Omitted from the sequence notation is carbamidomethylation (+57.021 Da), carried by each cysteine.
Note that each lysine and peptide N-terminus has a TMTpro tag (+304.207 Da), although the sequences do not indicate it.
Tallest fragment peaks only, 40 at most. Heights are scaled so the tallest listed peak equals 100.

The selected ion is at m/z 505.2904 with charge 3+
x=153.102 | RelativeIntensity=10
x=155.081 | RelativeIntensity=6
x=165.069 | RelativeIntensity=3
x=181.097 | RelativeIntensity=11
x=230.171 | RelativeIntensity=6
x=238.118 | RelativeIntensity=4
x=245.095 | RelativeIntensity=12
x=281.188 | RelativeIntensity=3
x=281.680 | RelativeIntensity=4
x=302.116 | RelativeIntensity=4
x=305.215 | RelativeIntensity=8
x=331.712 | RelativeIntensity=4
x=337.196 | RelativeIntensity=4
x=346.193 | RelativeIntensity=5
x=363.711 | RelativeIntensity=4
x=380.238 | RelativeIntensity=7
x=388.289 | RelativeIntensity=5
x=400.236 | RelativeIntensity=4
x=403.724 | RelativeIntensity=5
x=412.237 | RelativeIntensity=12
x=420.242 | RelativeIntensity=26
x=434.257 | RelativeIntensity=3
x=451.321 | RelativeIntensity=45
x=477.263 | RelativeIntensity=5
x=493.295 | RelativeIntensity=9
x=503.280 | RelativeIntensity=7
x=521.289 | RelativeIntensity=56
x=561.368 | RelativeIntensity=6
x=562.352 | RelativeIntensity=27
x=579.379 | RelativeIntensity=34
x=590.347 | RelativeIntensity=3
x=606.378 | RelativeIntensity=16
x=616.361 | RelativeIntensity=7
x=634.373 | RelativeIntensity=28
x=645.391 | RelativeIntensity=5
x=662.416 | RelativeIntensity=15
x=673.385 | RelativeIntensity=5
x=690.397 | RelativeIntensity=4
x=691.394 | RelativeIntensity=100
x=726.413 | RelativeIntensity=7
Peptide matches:
1) DTLGPM(ox)QK: 99%
Molecular formula: C53[13C]14H114N12[15N]4O20S | Calculated monoisotopic mass: 1512.8467 Da | Precursor mass error: +1.8 ppm | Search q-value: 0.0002 | Protein: Eukaryotic translation initiation factor 3 subunit G (EIF3G, O75821) | Location: 173-180 | Taxon: Homo sapiens | Residues the ladder does not order: none
Assignments: y1+ = 451.32, y2+ = 579.38, y3+ = 726.41, y3++ = 363.71, y4++ = 412.24, b1+ = 420.24, b2+ = 521.29, b3+ = 634.37, b4+ = 691.39, y2-H2O+ = 561.37, y2-NH3+ = 562.35, y2-NH3++ = 281.68, y3-CH4SO+ = 662.42, y3-CH4SO++ = 331.71, y4-CH4SO++ = 380.24, y4-NH3++ = 403.72, b2-H2O+ = 503.28, b3-H2O+ = 616.36, b4-H2O+ = 673.39, a2+ = 493.30, a3+ = 606.38, GP internal = 155.08, PM(ox) internal = 245.10, GPM(ox) internal = 302.12, whole tag = 305.22

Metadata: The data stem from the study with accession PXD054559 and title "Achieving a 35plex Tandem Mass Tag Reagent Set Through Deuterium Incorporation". The sample was sourced from Homo sapiens. Sample details: material: cells. The peptides come from proteins digested with trypsin. Peptides were fragmented with HCD.